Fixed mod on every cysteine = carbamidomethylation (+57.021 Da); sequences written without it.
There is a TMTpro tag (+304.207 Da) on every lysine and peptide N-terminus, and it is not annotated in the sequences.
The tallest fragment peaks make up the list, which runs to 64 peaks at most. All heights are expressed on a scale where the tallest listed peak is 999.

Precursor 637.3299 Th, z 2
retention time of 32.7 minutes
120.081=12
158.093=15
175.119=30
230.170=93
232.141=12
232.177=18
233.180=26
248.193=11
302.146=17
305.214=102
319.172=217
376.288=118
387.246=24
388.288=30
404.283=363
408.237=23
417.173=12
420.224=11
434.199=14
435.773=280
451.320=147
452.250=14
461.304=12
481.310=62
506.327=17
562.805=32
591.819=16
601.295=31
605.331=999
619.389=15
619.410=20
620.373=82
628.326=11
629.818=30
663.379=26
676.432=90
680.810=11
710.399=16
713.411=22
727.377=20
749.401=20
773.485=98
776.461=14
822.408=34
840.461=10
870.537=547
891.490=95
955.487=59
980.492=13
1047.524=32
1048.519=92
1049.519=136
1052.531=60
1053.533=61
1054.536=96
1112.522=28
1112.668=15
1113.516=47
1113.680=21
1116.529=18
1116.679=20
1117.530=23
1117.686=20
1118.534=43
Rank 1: M(ox)FQIDSGR
Certainty: probable, 90%
Elemental formula: C48[13C]7H89N13[15N]2O17S | Explained intensity: 36% | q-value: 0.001 | Protein match: Plasma membrane calcium-transporting ATPase 2 (Atp2b2, Q9R0K7) | Species: Mus musculus | Order taken from the database: F2-Q3
Assignments: 120.081 imm. F | 158.093 y1-NH3 | 175.119 y1 | 232.141 y2 | 302.146 y3-NH3 | 305.214 intact tag | 319.172 y3 | 417.173 y4-NH3 | 434.199 y4 | 452.250 b1 | 605.331 precursor-CH4SO²⁺ | 628.326 precursor-H2O²⁺ | 663.379 b3-CH4SO | 727.377 b3 | 776.461 b4-CH4SO | 822.408 y7 | 840.461 b4 | 891.490 b5-CH4SO | 955.487 b5

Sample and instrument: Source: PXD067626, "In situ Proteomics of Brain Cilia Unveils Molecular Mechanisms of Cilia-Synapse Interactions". Sample organism: Mus musculus. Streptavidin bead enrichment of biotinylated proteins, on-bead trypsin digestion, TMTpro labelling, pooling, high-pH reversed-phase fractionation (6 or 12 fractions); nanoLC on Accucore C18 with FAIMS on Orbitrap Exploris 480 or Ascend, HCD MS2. Experimental condition: extract: streptavidin-enriched biotinylated proteins; fraction: fraction 8. The peptides result from digestion with trypsin. How were the ions fragmented? By HCD.